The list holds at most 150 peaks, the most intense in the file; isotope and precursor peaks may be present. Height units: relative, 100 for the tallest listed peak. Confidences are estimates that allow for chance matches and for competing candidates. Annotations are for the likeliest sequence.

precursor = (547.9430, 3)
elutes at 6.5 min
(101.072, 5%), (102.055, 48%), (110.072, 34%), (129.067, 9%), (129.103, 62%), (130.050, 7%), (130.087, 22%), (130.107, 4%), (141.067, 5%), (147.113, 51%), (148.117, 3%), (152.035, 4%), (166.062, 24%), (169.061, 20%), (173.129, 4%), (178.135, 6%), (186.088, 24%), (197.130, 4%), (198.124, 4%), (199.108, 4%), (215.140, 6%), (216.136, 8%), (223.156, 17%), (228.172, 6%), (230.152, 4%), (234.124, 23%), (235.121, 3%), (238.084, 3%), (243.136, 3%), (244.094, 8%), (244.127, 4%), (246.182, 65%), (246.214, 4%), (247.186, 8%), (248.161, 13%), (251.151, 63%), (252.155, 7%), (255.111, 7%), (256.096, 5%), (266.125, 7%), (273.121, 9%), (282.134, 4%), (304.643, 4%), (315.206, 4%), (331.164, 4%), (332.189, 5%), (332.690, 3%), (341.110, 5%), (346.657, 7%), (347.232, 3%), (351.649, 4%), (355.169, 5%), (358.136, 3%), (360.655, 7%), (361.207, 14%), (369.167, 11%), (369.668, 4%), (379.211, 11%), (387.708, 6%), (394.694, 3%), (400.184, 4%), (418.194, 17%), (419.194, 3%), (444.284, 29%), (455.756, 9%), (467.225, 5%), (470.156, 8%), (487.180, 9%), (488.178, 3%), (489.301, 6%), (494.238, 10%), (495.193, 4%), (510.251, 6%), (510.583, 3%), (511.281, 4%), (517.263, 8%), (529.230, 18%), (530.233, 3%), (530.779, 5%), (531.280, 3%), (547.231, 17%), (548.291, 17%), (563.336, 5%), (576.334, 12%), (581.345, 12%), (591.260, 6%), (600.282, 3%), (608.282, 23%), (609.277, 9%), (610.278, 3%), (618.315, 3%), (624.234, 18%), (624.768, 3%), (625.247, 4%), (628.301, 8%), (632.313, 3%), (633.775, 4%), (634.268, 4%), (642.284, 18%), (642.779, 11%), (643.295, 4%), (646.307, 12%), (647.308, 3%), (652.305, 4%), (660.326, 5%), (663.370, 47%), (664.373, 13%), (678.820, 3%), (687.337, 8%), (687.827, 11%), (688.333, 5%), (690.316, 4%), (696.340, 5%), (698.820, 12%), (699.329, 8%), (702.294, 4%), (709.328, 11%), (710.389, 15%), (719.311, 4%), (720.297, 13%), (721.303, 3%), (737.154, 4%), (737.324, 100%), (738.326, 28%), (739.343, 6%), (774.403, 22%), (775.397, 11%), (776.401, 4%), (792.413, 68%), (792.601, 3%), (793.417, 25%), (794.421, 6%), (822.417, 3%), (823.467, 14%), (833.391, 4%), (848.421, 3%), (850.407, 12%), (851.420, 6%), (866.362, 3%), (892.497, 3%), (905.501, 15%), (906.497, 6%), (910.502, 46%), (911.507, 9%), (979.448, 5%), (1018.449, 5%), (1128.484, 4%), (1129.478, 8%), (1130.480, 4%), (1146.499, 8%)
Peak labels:
147.113  y1 +K
246.182  y2 +V
361.207  y3 +D
489.301  y4 +K
576.334  y5 +S
663.370  y6 +S
332.189  y6^2
792.413  y7 +E
905.501  y8 +I
632.313  y11^2 +DNE
696.340  y12^2 +Q
510.251  y13^3 +H
251.151  b2 +LH
379.211  b3 +Q
494.238  b4 +D
608.282  b5 +N
304.643  b5^2
737.324  b6 +E
369.167  b6^2
850.407  b7 +I
979.448  b8 +E
698.820  b12^2
129.103  y1-H2O
130.087  y1-NH3
228.172  y2-H2O
774.403  y7-H2O
387.708  y7-H2O^2
687.337  y12-H2O^2
687.827  y12-NH3^2
591.260  b5-NH3
719.311  b6-H2O
720.297  b6-NH3
360.655  b6-NH3^2
833.391  b7-NH3
690.316  b12-NH3^2
739.343  b13-H2O^2
223.156  a2
709.328  a6
822.417  a7
198.124  int. SK-H2O
215.140  int. EI-CO
216.136  int. SK
243.136  int. EI
244.094  int. QD
266.125  int. HQ
331.164  int. SKD
358.136  int. QDN
418.194  int. SSKD
487.180  int. QDNE
495.193  int. HQDN
101.072  imm. Q
102.055  imm. E
110.072  imm. H
130.107  y1-H2O M+1
148.117  y1 M+1
247.186  y2 M+1
252.155  b2 M+1
332.690  y6^2 M+1
369.668  b6^2 M+1
419.194  int. SSKD M+1
510.583  y13^3 M+1
664.373  y6 M+1
688.333  y12-NH3^2 M+1
721.303  b6-NH3 M+1
738.326  b6 M+1
793.417  y7 M+1
794.421  y7 M+2
906.497  y8 M+1
Assignment: LHQDNEIESSKDVK (prob. 0.99)
Theoretical neutral mass: 1640.8006 Da
Precursor mass error: +4.0 ppm
Bonds covered: 13 of 13
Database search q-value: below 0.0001
Protein: Succinate dehydrogenase assembly factor 3, mitochondrial (SDH7, Q04401)
Location: 115-128
Species: Saccharomyces cerevisiae

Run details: The sample analysed here came from Saccharomyces cerevisiae. Sample conditions: material: mitochondria; genotype: wild type; method: Orbitrap Exploris 480, DDA positive mode. Cleaved with trypsin. MS/MS fragmentation: HCD.